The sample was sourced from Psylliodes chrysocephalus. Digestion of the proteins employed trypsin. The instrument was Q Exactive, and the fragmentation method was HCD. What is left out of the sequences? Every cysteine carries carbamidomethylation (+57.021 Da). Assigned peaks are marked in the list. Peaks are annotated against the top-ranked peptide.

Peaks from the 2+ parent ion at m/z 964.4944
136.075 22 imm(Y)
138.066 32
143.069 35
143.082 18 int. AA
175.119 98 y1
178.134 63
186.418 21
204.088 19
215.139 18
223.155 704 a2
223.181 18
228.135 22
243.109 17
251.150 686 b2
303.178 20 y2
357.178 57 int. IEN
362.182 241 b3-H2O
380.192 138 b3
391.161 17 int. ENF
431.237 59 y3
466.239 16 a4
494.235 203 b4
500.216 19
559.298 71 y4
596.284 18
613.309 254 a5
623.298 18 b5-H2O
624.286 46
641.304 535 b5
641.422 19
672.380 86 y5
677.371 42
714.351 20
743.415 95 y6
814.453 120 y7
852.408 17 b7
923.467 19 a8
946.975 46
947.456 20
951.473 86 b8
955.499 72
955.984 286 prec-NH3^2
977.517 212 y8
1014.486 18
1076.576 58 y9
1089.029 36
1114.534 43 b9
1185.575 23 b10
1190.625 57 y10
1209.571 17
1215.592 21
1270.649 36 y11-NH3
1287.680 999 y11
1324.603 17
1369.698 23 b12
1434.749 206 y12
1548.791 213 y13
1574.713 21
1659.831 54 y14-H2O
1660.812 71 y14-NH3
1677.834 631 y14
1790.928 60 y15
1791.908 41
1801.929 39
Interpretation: HIENFPNVYAALQQQR [almost certain, 99%]
Monoisotopic mass: 1926.9700 Da; Error: +2.2 ppm; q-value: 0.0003; Organism: Psylliodes chrysocephalus; Stretches of unproven order: none